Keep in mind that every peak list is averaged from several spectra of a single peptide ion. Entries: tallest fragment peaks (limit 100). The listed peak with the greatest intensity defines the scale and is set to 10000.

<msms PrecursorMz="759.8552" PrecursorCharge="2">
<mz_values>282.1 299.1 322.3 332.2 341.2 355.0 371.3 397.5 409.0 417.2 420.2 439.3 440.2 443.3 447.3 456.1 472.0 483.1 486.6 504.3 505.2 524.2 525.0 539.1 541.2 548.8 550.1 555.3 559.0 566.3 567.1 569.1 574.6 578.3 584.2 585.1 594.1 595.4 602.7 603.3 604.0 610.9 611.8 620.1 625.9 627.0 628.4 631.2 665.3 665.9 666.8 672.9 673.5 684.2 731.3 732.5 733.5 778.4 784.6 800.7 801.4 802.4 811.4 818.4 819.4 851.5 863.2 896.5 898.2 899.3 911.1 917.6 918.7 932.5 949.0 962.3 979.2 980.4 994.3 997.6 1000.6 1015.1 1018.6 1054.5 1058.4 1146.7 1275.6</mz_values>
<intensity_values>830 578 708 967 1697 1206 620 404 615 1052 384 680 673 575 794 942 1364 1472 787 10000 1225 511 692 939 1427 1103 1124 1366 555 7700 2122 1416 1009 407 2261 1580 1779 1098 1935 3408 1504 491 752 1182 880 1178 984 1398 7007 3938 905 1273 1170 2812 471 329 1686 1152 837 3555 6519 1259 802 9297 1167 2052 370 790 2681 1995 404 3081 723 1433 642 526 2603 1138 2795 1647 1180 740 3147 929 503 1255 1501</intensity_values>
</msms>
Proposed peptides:
  ENEQTVQSVGDNAK (confidence 99%)
PTMs: none; Order not shown by the fragments: E1-N2, Q7-S8, N12-K14
Peak identities: y5 = 504.3, y8 = 818.4, y8-NH3 or a7 = 801.4, y6 = 603.3, y10 = 1018.6, y9 = 917.6, b6-NH3 = 684.2, b5-H2O = 584.2, b9-H2O = 997.6, y12 = 1275.6, b4-H2O = 483.1, y11 = 1146.7, y5 M+1 = 505.2, y10-H2O = 1000.6, a6 or y7-NH3 = 673.5, y8 M+1 = 819.4, y3 = 332.2, b10-H2O = 1054.5, b7-H2O = 811.4, y4 = 447.3, y9 M+1 = 918.7

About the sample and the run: In terms of species, the sample is from Schizosaccharomyces pombe. MS/MS fragmentation: CID. Expect fragment mass errors of up to 0.5 m/z.